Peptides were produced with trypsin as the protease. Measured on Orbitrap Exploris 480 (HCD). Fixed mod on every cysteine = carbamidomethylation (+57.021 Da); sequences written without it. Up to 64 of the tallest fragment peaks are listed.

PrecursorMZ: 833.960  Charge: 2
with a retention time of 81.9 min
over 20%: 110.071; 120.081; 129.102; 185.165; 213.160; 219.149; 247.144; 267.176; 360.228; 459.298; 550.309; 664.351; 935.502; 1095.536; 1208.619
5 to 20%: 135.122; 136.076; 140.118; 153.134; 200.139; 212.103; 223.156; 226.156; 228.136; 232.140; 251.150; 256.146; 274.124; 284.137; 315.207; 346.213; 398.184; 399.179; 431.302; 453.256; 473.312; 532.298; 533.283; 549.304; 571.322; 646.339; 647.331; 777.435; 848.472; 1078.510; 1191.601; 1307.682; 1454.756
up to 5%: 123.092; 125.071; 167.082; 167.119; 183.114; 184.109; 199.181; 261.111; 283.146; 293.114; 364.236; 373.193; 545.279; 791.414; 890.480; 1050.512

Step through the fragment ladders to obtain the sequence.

The precursor appears at m/z 833.960 with charge 2+; its neutral mass is 1665.905 Da.

y-ion series, C-terminus onward, starting at 19.018 (water plus a proton):
y1 153.134: +134.116 = K(+6.02)
y2 267.176: +114.042 = N
y3 453.256: +186.080 = W
y4 550.309: +97.053 = P
y5 664.351: +114.042 = N
y6 777.435: +113.084 = L/I
y7 848.472: +71.037 = A
y8 935.502: +87.030 = S
y9 1095.536: +160.034 = C(+57.02)
y10 1208.619: +113.083 = L/I
y11 1307.682: +99.063 = V
y12 1454.756: +147.074 = F
Final y -> MH+: 212.16 = a gap that could be L/I + V

b ladder (N-terminus first), start = proton (1.007):
b2 213.160: +212.153 = a gap that could be L/I + V
b3 360.228: +147.068 = F
b4 459.298: +99.070 = V
b(n) 890.480: +431.182 = an open gap

Partial sequence: [gap 212.153]FVLCSALNPWNK[+6.0201]. Mass does not tell L from I, so L stands for either.

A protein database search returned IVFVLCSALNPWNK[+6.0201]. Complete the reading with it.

IV accounts for the 212.153 gap (calc. 212.152).
The whole peptide comes to 1665.901 Da, against 1665.905 measured.

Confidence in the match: almost certain
Peak assignments:
mz,ion
120.081,imm(F)
135.122,y(1)-H2O
153.134,y(1)
184.109,int NP-CO
185.165,a(2)
200.139,int LN-CO
212.103,int NP
213.160,b(2)
219.149,int VF-CO
228.136,int LN
247.144,int VF
256.146,int PW-CO
267.176,y(2)
274.124,int LC
284.137,int PW
346.213,int VFV
360.228,b(3)
373.193,int VLC
398.184,int NPW
431.302,a(4)
453.256,y(3)
459.298,b(4)
532.298,y(4)-H2O
533.283,y(4)-NH3
550.309,y(4)
647.331,y(5)-NH3
664.351,y(5)
777.435,y(6)
848.472,y(7)
890.480,b(8)
935.502,y(8)
1078.510,y(9)-NH3
1095.536,y(9)
1191.601,y(10)-NH3
1208.619,y(10)
1307.682,y(11)
1454.756,y(12)